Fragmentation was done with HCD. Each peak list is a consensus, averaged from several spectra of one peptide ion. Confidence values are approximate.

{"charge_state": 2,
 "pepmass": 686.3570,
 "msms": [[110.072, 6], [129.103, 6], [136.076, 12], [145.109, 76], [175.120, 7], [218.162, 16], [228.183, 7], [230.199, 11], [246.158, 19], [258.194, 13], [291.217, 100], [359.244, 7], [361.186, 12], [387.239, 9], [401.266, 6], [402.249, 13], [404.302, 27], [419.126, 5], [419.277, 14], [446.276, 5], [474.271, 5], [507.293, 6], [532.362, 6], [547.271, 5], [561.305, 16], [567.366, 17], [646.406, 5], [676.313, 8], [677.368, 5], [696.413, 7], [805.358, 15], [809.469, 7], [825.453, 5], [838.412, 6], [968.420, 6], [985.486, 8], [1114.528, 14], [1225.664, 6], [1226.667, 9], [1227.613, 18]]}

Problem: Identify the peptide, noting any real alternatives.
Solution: [iTRAQ4plex]-IEC[Carbamidomethyl]EEYLK[iTRAQ4plex], probability 0.99

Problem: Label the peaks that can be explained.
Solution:
136.076,Imm-Y
145.109,cleaved tag
230.199,a1+
258.194,b1+
291.217,y1+
359.244,a2+
387.239,b2+
404.302,y2+
419.126,int. EC[Carbamidomethyl]E
547.271,b3+
567.366,y3+
676.313,b4+
696.413,y4+
805.358,b5+
825.453,y5+
968.420,b6+
985.486,y6+
1114.528,y7+

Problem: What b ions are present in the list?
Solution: b1, b2, b3, b4, b5 and b6.

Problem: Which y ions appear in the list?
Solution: y1, y2, y3, y4, y5, y6 and y7.

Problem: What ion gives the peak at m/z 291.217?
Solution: The m/z 291.217 peak is y1+, meaning the last residue (K), charge 1+.